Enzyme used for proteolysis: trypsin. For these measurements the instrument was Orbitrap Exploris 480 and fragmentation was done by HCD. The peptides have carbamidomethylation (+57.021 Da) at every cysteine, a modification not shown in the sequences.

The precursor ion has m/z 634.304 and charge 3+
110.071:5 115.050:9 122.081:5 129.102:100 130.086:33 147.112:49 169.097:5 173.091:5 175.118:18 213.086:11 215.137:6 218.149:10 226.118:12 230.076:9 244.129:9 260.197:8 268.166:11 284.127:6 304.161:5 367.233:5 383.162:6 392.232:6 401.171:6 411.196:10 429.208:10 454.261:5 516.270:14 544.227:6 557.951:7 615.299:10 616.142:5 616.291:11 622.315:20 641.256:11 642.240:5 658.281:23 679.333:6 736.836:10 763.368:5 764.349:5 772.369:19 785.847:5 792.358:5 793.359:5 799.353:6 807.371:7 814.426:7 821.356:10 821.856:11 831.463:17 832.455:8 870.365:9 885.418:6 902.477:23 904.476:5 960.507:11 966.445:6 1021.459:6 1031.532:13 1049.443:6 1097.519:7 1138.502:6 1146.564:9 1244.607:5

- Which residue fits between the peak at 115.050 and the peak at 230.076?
  Observed difference: 115.026. Matching residue: aspartate (D). Residue mass: 115.027.

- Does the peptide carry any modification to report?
  The answer is no.

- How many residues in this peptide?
  18 amino acid residues.

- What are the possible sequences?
  GGDKADNPDAESQREALK
Estimated confidence: near certain, 99%

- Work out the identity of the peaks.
  115.050	b2
129.102	y1-H2O
130.086	y1-NH3
147.112	y1
213.086	internal-PD
230.076	b3
244.129	internal-DK
260.197	y2
411.196	b5-H2O
429.208	b5
516.270	y9^2
544.227	b6
615.299	y17^3
622.315	y11^2
641.256	b7-NH3
658.281	b7
679.333	y12^2
763.368	y14-H2O^2
772.369	y14^2
785.847	b15^2
821.356	b16^2
821.856	b16^2+i
831.463	y7
870.365	b9
885.418	y16-NH3^2
960.507	y8
1031.532	y9
1146.564	y10